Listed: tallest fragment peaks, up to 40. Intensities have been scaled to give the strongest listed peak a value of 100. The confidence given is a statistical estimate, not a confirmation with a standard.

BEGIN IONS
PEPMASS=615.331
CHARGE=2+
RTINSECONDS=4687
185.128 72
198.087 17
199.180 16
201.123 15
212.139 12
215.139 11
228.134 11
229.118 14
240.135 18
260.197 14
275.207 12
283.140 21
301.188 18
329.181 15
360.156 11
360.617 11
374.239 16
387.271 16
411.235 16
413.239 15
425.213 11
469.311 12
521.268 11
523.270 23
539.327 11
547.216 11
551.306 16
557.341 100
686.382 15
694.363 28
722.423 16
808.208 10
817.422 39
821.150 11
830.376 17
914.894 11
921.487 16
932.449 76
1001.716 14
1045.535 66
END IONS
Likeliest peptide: ALLDMEPGQKK
ID confidence: secure, 99%
Mods: none
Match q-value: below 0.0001
Protein match: Peptidyl-prolyl cis-trans isomerase (CT1896, Q8KB93)
Protein positions: 49-59
Assignments:
- y2, 275.207
- y5, 557.341
- y6, 686.382
- y7, 817.422
- y8, 932.449
- y9, 1045.535
- y9^2, 523.270
- b2, 185.128
- b4, 413.239
- int(LD-28), 201.123
- int(LD), 229.118
- int(PGQ), 283.140
- int(LDM), 360.156
- int(PGQK), 411.235

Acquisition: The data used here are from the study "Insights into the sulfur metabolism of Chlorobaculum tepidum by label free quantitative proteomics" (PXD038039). The sample was taken from Chlorobaculum tepidum TLS. Experimental condition: material: whole cell lysate; time: 20 hours post incubation. The sample was digested using trypsin. Fragmentation: HCD.